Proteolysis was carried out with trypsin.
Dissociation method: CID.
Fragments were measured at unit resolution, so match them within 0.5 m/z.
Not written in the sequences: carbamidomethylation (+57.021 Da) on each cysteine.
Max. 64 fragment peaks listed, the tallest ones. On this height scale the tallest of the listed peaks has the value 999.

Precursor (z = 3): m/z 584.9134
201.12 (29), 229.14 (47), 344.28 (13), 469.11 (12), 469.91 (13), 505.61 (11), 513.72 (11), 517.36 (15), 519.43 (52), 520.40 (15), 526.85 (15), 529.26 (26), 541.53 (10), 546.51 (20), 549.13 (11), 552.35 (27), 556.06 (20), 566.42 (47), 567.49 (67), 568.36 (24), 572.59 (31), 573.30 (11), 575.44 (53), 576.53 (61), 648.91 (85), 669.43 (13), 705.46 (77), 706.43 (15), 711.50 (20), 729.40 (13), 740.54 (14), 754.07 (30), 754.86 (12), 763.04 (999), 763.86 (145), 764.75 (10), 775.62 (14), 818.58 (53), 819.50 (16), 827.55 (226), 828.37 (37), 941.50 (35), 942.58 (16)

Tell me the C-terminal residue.
Lysine (K)

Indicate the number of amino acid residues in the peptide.
The peptide has 15 residues.

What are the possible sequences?
#1 VEDLDEDEEDDSKSK (confidence 99%)

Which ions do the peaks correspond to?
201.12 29 a2
229.14 47 b2
344.28 13 ?
469.11 12 ?
469.91 13 ?
505.61 11 ?
513.72 11 ?
517.36 15 ?
519.43 52 ?
520.40 15 ?
526.85 15 ?
529.26 26 ?
541.53 10 ?
546.51 20 ?
549.13 11 ?
552.35 27 ?
556.06 20 ?
566.42 47 ?
567.49 67 ?
568.36 24 ?
572.59 31 ?
573.30 11 ?
575.44 53 ?
576.53 61 ?
648.91 85 y11(2+)
669.43 13 ?
705.46 77 y12(2+)
706.43 15 ?
711.50 20 ?
729.40 13 ?
740.54 14 ?
754.07 30 ?
754.86 12 ?
763.04 999 y13(2+)
763.86 145 ?
764.75 10 ?
775.62 14 ?
818.58 53 ?
819.50 16 ?
827.55 226 y14(2+)
828.37 37 ?
941.50 35 ?
942.58 16 ?

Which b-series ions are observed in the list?
b2.

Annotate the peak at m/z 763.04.
The m/z 763.04 peak is y13(2+), meaning the last 13 residues (DLDEDEEDDSKSK), charge 2+.